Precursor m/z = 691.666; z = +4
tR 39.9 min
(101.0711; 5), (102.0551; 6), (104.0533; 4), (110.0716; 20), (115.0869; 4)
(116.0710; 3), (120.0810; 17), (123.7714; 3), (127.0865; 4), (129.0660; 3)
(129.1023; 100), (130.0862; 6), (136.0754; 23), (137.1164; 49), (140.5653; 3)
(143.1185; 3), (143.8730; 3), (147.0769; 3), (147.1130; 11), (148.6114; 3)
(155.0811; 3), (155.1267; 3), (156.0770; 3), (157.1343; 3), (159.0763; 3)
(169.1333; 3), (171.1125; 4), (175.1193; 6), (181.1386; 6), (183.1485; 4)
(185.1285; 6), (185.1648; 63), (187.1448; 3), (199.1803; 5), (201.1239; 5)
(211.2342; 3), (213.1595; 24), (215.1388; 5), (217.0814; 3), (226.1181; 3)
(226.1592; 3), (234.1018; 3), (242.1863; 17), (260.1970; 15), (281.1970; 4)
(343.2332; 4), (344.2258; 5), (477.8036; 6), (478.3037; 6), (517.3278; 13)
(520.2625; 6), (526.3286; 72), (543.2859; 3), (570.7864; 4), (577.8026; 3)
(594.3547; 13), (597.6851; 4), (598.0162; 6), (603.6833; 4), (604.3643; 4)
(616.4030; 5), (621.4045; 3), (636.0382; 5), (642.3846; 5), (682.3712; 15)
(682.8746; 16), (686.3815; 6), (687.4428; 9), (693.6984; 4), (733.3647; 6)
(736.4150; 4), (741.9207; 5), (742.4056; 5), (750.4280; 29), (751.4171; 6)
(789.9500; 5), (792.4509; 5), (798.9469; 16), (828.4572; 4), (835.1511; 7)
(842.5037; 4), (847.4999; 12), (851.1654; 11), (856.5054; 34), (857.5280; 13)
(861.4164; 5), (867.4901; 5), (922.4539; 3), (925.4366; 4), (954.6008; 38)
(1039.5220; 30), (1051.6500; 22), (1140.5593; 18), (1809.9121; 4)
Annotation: 101.0711 -> imm. Q | 102.0551 -> imm. E | 129.1023 -> y1-H2O | 130.0862 -> y1-NH3 | 147.1130 -> y1 | 185.1648 -> a2 | 213.1595 -> b2 | 242.1863 -> y2-H2O | 260.1970 -> y2 | 344.2258 -> y6++ | 477.8036 -> y9++ | 478.3037 -> y9++ isotope | 517.3278 -> y4 | 526.3286 -> y10++ | 603.6833 -> b16+++ | 616.4030 -> y5 | 636.0382 -> b17+++ | 686.3815 -> b6 | 687.4428 -> y6 | 835.1511 -> b23+++ | 847.4999 -> b15-H2O++ | 856.5054 -> b15++ | 867.4901 -> b8-H2O | 954.6008 -> y9 | 1051.6500 -> y10
Possible sequences:
- VITDKEKAEKLKQSLPPGLAVKELK isolated at M+1: strong
PTMs: none
Theoretical neutral mass: 2761.6317 Da
Share of listed intensity explained: 50%
Measured neutral mass: 2762.635 Da (M+1 peak)
Order not fixed by the main ion series: V1-I2, T3-E6, K7-L15, G18-L19, K22-E23

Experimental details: Sample from Homo sapiens. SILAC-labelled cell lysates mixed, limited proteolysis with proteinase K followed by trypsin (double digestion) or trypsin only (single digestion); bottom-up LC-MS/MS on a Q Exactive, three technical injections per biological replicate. Conditions of this sample: strain: MCF-7; material: cell lysate; method: SILAC, Q Exactive; silac pair: MCF-7 vs MCF-7 control. Fragmented using HCD.